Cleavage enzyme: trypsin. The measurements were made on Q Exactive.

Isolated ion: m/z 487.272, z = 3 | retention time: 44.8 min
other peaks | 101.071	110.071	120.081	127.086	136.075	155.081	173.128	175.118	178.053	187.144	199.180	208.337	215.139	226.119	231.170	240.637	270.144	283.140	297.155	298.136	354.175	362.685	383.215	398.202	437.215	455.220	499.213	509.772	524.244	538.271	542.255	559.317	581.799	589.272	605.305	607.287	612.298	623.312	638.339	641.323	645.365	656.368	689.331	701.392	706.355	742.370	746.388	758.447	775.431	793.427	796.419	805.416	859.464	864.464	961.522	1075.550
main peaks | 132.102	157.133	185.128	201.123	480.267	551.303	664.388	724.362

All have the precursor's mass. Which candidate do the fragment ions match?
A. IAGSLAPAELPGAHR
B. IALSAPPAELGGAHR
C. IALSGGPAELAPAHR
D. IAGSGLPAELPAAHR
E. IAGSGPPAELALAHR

Candidate C. Matching b and y ions: 5 for A, 6 for B, 15 for C, 10 for D and 4 for E.

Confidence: secure
Fragment assignments: 110.071 is H immonium, 127.086 is int(GP-CO), 155.081 is int(GP), 157.133 is a2, 173.128 is int(LS-CO), 175.118 is y1, 185.128 is b2, 201.123 is int(LS), 226.119 is int(GPA), 240.637 is y4++, 283.140 is int(GGPA), 383.215 is y3, 480.267 is y4, 509.772 is y10++, 551.303 is y5, 581.799 is y12++, 638.339 is y13++, 664.388 is y6, 775.431 is y7-H2O, 793.427 is y7, 796.419 is b9, 864.464 is y8, 961.522 is y9, 1075.550 is y11